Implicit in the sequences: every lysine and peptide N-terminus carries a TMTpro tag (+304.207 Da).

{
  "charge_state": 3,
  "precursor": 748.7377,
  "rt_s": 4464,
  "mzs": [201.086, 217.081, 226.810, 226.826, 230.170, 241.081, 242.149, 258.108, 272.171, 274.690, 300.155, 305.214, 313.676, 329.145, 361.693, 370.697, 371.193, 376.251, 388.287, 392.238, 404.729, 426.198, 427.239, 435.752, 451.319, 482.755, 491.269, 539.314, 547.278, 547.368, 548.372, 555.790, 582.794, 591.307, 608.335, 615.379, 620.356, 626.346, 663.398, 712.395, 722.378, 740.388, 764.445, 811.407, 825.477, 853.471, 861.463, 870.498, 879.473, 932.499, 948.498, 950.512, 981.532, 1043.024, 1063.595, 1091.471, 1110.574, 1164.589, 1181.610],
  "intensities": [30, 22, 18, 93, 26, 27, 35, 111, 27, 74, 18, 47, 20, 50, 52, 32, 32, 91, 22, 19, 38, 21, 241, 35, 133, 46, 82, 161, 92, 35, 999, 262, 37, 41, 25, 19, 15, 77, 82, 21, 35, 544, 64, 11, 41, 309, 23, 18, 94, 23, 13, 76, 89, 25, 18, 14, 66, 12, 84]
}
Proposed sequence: AYSNLQEALADTDPK (very strong, 99%)
PTMs: only the fixed ones | Elemental formula: C86[13C]14H160N20[15N]4O33 | Calculated monoisotopic mass: 2243.1931 Da | Precursor error: -0.8 ppm | Matched intensity: 72% | Cleavages seen: 14 of 14 | From protein: Galactokinase (lmbP, Q6MP39) | Organism: Bdellovibrio bacteriovorus | Observed mass: 2243.191 Da | Stretches of unproven order: none
Peak identities: 201.086 [internal EA], 217.081 [internal DT], 242.149 [internal LQ], 258.108 [internal QE], 274.690 [y2(2+)], 300.155 [internal LAD], 305.214 [intact tag], 329.145 [internal QEA], 371.193 [internal LQE], 376.251 [b1], 451.319 [y1], 539.314 [b2], 548.372 [y2], 608.335 [b3-H2O], 626.346 [b3], 663.398 [y3], 712.395 [a4], 722.378 [b4-H2O], 740.388 [b4], 764.445 [y4], 825.477 [a5], 853.471 [b5], 861.463 [y5-H2O], 879.473 [y5], 932.499 [y6-H2O], 950.512 [y6], 981.532 [b6], 1063.595 [y7], 1110.574 [b7], 1164.589 [b8-NH3], 1181.610 [b8]

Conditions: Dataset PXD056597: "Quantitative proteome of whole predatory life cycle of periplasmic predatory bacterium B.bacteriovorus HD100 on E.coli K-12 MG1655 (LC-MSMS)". This sample is of Bdellovibrio bacteriovorus HD100 origin. Recorded for this sample: strain: HD100 and K-12 MG1655; material: cell pellet; genotype: wild type; medium: Ca/HEPES buffer. Digestion enzyme: trypsin. Source instrument: Orbitrap Fusion Lumos.